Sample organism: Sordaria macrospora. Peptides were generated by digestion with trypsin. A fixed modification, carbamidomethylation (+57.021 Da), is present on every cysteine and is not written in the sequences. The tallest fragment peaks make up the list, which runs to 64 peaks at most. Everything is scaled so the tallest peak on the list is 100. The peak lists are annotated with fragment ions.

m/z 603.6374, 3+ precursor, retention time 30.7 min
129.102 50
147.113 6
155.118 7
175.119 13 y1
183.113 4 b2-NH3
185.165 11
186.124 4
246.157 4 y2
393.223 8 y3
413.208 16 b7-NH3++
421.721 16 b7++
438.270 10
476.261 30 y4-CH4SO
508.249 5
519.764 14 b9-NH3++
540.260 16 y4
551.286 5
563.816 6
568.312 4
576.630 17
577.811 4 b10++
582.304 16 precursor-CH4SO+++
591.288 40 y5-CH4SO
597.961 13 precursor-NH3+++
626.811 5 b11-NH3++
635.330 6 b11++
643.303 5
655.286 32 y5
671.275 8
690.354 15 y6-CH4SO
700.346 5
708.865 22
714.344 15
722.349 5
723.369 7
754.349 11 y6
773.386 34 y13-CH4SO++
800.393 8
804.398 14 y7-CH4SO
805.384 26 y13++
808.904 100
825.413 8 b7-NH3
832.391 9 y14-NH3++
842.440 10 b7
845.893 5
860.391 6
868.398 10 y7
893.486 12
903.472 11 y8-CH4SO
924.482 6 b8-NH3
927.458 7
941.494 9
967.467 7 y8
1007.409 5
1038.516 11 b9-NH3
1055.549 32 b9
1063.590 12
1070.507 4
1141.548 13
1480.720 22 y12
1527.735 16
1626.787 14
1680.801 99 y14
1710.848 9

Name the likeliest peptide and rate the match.
KAEIREDVNVDM[Oxidation]FAR [very high]

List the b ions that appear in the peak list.
b7, b9, b10 and b11.

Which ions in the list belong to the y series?
y1, y2, y3, y4, y5, y6, y7, y8, y12, y13 and y14.